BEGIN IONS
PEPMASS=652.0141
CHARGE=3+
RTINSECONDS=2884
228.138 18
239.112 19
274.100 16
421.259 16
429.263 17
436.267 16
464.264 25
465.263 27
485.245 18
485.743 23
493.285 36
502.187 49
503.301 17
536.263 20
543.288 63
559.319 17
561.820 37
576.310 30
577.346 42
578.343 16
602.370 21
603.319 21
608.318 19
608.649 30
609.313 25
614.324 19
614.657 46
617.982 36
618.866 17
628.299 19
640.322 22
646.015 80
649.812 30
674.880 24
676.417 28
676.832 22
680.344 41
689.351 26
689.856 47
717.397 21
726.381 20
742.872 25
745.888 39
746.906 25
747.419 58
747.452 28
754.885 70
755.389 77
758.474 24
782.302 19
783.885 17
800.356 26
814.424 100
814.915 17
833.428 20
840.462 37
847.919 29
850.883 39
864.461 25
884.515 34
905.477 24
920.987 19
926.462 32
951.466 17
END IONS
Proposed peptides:
#1 LNVHIVAHTHDDVGWLK (0.80)
#2 INVHIVAHTHDDVGWLK (0.20)
Neutral mass: 1953.020 Da
Matched peaks, assuming the first:
- b2, 228.14
- int HIVA, 421.26
- a4, 436.27
- b4, 464.26
- y8^2, 485.25
- b9^2, 493.29
- y4, 503.30
- y14^3, 543.29
- b10^2, 561.82
- y15^3, 576.31
- b5, 577.35
- y5, 602.37
- y16^3, 614.32
- precursor-18^3, 646.02
- b6, 676.42
- b12^2, 676.83
- y12-18^2, 680.34
- y12^2, 689.35
- y6, 717.40
- b13^2, 726.38
- y13^2, 745.89
- b7, 747.45
- b14^2, 754.89
- b14^2+i, 755.39
- y14^2, 814.42
- b15^2, 847.92
- b8, 884.52
- y16^2, 920.99
- y8-18, 951.47

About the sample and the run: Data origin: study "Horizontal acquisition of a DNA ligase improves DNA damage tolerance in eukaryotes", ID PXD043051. organism=Adineta vaga. Sample details: material: whole animal soluble protein extract. The protease used was trypsin. MS instrument: timsTOF Pro.